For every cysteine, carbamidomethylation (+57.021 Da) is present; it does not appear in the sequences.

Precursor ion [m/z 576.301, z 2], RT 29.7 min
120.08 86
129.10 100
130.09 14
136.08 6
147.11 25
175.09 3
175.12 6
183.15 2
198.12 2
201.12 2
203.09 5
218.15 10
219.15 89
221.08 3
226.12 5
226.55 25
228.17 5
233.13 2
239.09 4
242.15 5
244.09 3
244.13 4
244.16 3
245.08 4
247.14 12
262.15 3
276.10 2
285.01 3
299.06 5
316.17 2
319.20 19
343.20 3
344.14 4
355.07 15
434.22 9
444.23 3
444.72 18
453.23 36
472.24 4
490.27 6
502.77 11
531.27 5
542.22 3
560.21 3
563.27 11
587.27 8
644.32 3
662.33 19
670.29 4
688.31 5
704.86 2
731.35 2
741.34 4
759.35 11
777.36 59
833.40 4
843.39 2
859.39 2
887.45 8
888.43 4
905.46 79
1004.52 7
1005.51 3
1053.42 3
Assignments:
F immonium: 120.08
y(1)-H2O: 129.10
y(1)-NH3: 130.09
y(1): 147.11
y(2)-NH3: 201.12
y(2): 218.15
a(2): 219.15
int(VK): 228.17
int(KD): 244.13
int(ED): 245.08
b(2): 247.14
y(3): 319.20
int(VKD): 343.20
int(DVE): 344.14
y(4): 434.22
y(8)-H2O++: 444.23
y(8)-NH3++: 444.72
y(8)++: 453.23
int(KDVE): 472.24
b(4): 490.27
y(9)++: 502.77
y(5): 563.27
y(6)-H2O: 644.32
y(6): 662.33
y(7)-H2O: 759.35
y(7): 777.36
b(7): 833.40
y(8)-H2O: 887.45
y(8)-NH3: 888.43
y(8): 905.46
y(9): 1004.52
Sequence: FVKDVEDTAK
P(correct): 0.99
PTMs: none; Molecular formula: C51H82N12O18; Calculated monoisotopic mass: 1150.5870 Da; Bonds covered: 9 of 9; From protein: M42 family peptidase (CBS1_04255, A0ABX5QRF8); Organism: Fervidobacterium changbaicum; Termini: one end was not made by the enzyme; Order not shown by the fragments: none

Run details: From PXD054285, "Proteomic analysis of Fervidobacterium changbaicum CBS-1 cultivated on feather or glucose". Origin (species): Fervidobacterium changbaicum. Experimental condition: strain: CBS-1; genome: CP026721. Protease used: trypsin. Mass spectrometer: Orbitrap Exploris 480.